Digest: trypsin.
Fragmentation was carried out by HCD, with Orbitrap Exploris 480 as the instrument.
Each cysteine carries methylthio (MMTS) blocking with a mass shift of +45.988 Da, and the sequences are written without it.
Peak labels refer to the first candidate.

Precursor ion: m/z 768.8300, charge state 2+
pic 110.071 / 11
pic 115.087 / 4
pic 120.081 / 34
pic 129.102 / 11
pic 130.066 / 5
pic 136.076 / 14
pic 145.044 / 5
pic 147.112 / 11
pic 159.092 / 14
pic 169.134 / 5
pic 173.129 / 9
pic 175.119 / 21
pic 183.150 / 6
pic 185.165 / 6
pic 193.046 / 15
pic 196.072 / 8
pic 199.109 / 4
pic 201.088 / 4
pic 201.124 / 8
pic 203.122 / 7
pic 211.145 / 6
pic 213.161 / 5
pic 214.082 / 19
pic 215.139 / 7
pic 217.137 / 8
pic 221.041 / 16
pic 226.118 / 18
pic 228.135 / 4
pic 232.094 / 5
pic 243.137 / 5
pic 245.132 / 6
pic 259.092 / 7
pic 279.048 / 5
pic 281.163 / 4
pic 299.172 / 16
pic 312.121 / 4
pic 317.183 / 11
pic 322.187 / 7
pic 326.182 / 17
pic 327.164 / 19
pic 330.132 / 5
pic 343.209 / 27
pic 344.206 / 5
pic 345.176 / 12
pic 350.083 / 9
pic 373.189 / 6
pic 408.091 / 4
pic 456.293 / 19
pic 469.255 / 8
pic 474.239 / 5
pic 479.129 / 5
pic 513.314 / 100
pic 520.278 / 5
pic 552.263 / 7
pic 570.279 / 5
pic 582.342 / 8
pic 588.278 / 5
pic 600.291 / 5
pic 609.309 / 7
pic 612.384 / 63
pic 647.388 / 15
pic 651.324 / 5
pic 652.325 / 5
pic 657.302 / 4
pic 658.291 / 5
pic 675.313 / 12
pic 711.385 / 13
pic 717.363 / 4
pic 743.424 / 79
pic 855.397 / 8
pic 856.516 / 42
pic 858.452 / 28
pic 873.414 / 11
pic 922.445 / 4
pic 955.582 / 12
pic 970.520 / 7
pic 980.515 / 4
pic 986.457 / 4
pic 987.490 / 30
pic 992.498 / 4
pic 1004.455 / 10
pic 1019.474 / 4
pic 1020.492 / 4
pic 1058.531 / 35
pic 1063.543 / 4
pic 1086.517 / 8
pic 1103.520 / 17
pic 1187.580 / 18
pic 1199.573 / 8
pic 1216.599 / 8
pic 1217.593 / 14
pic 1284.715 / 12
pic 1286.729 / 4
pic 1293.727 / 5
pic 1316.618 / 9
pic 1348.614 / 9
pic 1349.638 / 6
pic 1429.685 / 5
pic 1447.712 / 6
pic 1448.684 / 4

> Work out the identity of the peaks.
120.081 -> imm(F) | 175.119 -> y1 | 193.046 -> a2 | 221.041 -> b2 | 312.121 -> int(EEA-H2O) | 322.187 -> y2 | 330.132 -> int(EEA) | 350.083 -> b3 | 408.091 -> int(CEE) | 469.255 -> y3 | 479.129 -> b4 | 582.342 -> y4 | 711.385 -> y5 | 858.452 -> y6 | 987.490 -> y7 | 1058.531 -> y8 | 1187.580 -> y9 | 1316.618 -> y10

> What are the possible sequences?
ACEEAEFELFFR
Probability correct: 0.99

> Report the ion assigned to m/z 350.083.
The peak at m/z 350.083 is assigned to b3, which represents the first 3 residues (ACE), charge 1+.

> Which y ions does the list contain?
y1, y2, y3, y4, y5, y6, y7, y8, y9 and y10.

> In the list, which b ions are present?
b2, b3 and b4.

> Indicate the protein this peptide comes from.
Nicotinate phosphoribosyltransferase (Naprt, Q6XQN1), residues 35 to 46; the same sequence is also encoded elsewhere (other genes: 1).